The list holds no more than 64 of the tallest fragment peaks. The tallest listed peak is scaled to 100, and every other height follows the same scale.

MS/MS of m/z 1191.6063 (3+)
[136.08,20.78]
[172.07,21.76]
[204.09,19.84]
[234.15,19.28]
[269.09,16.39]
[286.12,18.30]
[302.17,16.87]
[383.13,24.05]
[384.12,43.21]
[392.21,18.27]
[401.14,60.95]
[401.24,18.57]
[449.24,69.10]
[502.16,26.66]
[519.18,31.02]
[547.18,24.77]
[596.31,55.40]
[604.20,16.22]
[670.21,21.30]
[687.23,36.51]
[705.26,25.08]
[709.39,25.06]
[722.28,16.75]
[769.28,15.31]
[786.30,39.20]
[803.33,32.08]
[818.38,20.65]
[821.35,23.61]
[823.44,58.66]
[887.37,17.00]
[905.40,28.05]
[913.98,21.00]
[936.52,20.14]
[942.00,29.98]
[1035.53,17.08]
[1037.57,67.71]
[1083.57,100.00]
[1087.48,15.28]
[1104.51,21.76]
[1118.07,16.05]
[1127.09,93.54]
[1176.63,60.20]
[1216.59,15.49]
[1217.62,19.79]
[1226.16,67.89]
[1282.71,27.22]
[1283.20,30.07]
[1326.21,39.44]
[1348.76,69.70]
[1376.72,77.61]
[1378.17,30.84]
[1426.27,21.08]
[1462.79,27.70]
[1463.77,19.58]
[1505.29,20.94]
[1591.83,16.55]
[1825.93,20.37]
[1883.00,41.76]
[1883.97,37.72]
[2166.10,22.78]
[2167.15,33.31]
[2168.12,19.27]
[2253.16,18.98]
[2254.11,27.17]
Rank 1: NGNDYGTVTSIVVSPSVGPHENPTITINLFGSASK
P(correct): 99%
Other contenders: nothing close
PTMs: none
Chemical formula: C156H246N42O54
Intensity explained: 75%
Order not fixed by the main ion series: N1-G2, G6-T7, P15-V17, P19-H20, P23-I25, S32-A33, S34-K35
Interpreted peaks: immonium Y = 136.08 | b2+ = 172.07 | y2+ = 234.15 | b3-NH3+ = 269.09 | b3+ = 286.12 | int. TVT = 302.17 | b4-H2O+ = 383.13 | b4-NH3+ = 384.12 | y4+ = 392.21 | b4+ = 401.14 | int. VTSI = 401.24 | y5+ = 449.24 | b5-NH3+ = 547.18 | y6+ = 596.31 | b6-NH3+ = 604.20 | b7-NH3+ = 705.26 | y7+ = 709.39 | b7+ = 722.28 | b8-H2O+ = 803.33 | b8+ = 821.35 | y8+ = 823.44 | y9+ = 936.52 | y18++ = 942.00 | y10+ = 1037.57 | y21++ = 1083.57 | b11-H2O+ = 1104.51 | y22-H2O++ = 1118.07 | y22++ = 1127.09 | y23++ = 1176.63 | y24-NH3++ = 1217.62 | y24++ = 1226.16 | y25++ = 1282.71 | y26++ = 1326.21 | y13+ = 1348.76 | y27++ = 1376.72 | y28++ = 1426.27 | y14+ = 1462.79 | y30++ = 1505.29 | y15+ = 1591.83 | y17+ = 1825.93 | y18+ = 1883.00 | y21+ = 2166.10 | y22+ = 2253.16

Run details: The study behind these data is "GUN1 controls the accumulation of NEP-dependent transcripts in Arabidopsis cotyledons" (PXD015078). Species sampled: Arabidopsis thaliana. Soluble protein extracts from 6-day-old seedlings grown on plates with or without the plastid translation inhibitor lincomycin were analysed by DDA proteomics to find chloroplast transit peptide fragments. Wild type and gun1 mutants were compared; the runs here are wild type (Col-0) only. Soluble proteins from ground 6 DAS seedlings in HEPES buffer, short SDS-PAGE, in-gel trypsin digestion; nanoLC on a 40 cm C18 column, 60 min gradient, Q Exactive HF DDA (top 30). Sample details: strain: Col-0; genotype: wild type; material: seedlings (cotyledons); treatment: lincomycin; time: 6 days after sowing; extract: soluble protein fraction. The protein sample was treated with trypsin for digestion.